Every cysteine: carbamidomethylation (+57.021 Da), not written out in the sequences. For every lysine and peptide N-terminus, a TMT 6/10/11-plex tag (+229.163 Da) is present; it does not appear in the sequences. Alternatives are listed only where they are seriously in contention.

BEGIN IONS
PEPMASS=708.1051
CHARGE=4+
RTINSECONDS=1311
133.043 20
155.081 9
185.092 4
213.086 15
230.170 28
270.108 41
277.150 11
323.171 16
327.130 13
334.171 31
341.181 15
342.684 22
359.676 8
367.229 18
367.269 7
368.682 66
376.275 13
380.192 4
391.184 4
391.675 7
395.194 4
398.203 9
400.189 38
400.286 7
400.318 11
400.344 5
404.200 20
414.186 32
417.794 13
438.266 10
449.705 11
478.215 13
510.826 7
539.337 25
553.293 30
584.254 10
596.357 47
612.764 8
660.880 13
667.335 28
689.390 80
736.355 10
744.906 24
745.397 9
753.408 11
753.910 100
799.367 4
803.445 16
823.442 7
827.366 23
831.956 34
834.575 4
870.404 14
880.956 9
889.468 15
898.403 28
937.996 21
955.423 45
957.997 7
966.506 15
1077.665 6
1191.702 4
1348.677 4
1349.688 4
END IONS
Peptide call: HADNCAGPDGVEGENGGETKK, 0.99
Modified residues: only the fixed ones; Elemental formula: C108[13C]12H192N31[15N]3O42S; Explained intensity: 78%; Organism: Rattus norvegicus; Measured neutral mass: 2828.391 Da
What each peak is: y1 (376.275); y2^2 (367.269); y3 (834.575); y3^2 (417.794); y5^2 (510.826); y6 (1077.665); y6^2 (539.337); y7 (1191.702); y7^2 (596.357); y8^2 (660.880); y9^2 (689.390); y10^2 (753.910); y11^2 (803.445); y12^2 (831.956); y13^2 (889.468); y14^2 (937.996); y15^2 (966.506); b1 (367.229); b2 (438.266); b3 (553.293); b3^2 (277.150); b4 (667.335); b4^2 (334.171); b5 (827.366); b5^2 (414.186); b6 (898.403); b6^2 (449.705); b7 (955.423); b7^2 (478.215); b9^2 (584.254); b10^2 (612.764); y10-18^2 (744.906); y10-17^2 (745.397); y12-17^2 (823.442); y13-17^2 (880.956); y15-17^2 (957.997); a5 (799.367); a6 (870.404); internal GP (155.081); internal PD-28 (185.092); internal PD (213.086); internal GPD (270.108); internal GPDG (327.130); C(cam) immonium (133.043); cleaved tag (230.170)

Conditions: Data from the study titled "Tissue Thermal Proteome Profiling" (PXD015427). This one is from Rattus norvegicus. Peptides were produced with trypsin as the protease. Acquired on Q Exactive with HCD.